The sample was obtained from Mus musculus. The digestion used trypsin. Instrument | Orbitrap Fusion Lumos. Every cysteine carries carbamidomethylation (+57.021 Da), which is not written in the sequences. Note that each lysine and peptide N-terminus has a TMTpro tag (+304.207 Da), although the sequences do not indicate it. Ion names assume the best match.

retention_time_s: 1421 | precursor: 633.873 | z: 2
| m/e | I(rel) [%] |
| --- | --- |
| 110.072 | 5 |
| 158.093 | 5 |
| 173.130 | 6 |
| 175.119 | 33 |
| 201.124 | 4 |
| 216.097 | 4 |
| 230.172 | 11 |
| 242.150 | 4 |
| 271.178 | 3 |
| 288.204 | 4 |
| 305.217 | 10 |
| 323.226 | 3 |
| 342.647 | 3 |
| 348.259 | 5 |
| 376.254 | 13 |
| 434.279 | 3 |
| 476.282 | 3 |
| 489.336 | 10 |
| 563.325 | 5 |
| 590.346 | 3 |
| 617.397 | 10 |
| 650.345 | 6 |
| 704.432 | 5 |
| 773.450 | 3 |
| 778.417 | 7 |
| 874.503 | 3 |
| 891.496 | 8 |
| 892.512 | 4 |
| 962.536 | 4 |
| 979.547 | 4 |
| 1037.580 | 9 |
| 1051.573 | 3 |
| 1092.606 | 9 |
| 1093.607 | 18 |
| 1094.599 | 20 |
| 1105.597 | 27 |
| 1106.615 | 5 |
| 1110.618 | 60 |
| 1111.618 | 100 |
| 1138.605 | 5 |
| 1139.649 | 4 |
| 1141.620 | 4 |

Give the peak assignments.
m/z 175.119: y1
m/z 376.254: b1
m/z 305.217: whole tag
m/z 489.336: b2
m/z 617.397: b3
m/z 1092.606: b8
m/z 891.496: y8
m/z 778.417: y7
m/z 650.345: y6
m/z 563.325: y5
m/z 158.093: y1-NH3
m/z 704.432: b4
m/z 348.259: a1
m/z 288.204: y2
m/z 962.536: b7-NH3
m/z 979.547: b7
m/z 892.512: b6
m/z 773.450: b5-H2O
m/z 476.282: y4
m/z 271.178: y2-NH3
m/z 874.503: b6-H2O

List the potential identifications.
AIQSSTSIR, probability 99%

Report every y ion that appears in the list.
y1, y2, y4, y5, y6, y7 and y8.

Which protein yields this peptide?
Cullin-4A (Cul4a, Q3TCH7), residues 72 to 80.

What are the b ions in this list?
b1, b2, b3, b4, b6, b7 and b8.

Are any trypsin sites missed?
There are none.